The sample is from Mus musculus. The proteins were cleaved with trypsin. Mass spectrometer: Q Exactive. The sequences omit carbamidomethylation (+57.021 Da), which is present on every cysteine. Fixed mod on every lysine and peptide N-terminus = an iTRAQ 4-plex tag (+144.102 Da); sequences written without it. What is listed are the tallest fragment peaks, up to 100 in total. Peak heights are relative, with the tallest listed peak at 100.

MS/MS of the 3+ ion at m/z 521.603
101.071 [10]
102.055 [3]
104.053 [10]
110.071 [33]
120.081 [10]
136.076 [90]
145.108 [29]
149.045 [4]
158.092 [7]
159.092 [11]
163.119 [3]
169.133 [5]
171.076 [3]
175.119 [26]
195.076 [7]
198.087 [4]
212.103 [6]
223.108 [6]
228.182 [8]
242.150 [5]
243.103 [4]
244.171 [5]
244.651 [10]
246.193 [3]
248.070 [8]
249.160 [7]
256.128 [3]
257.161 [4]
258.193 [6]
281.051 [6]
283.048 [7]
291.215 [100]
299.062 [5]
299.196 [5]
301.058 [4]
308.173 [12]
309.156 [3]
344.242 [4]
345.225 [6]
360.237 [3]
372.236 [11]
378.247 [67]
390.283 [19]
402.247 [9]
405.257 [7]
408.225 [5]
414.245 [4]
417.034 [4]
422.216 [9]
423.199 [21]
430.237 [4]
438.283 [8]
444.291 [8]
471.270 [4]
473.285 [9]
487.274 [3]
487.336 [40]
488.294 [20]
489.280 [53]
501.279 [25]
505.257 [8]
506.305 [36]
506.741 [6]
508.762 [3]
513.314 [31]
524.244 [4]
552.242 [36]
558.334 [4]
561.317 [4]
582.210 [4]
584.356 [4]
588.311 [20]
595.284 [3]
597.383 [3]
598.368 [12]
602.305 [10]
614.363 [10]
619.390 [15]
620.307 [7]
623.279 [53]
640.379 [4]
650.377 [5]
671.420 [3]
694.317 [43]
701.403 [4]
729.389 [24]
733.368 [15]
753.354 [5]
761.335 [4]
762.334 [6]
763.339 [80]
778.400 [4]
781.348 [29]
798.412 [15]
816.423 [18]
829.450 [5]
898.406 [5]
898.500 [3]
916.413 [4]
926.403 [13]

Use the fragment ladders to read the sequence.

The precursor ion at m/z 521.603 carries charge 3+, so its neutral mass is 1561.787 Da.

y ladder, starting at 19.018 for water plus a proton, read from the C-terminus:
y1 291.215: +272.197 = K(+144.10)
y2 378.247: +87.032 = S
y3 506.305: +128.058 = Q
y4 619.390: +113.085 = L/I
Delta mass, final y ion to intact peptide (MH+): 943.40 = a gap, not read here

The b series is read from the N-terminus and starts from a proton (1.007):
b1 308.173: +307.166 = Y with the terminal +144.10
b2 423.199: +115.026 = D
b3 552.242: +129.043 = E
b4 623.279: +71.037 = A
b5 694.317: +71.038 = A
b6 781.348: +87.031 = S

The complement of y 619.390 lies 163.06 from b 781.348: Y

The peptide that matches is YDEAASYIQSK, with a calculated mass of 1561.787 Da. The masses do not tell L from I, so that choice is not read from the ladders.

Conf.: almost certain
Explained peaks: y1 (291.215); y2 (378.247); y3 (506.305); y4 (619.390); b1 (308.173); b2 (423.199); b3 (552.242); b4 (623.279); b5 (694.317); b6 (781.348); y2-H2O (360.237); y3-H2O (488.294); y3-NH3 (489.280); y3-H2O++ (244.651); b6-H2O (763.339); b7-H2O (926.403); a3 (524.244); a4 (595.284); a6 (753.354); int IQ (242.150); immonium Q (101.071); immonium E (102.055); immonium Y (136.076); intact tag (145.108)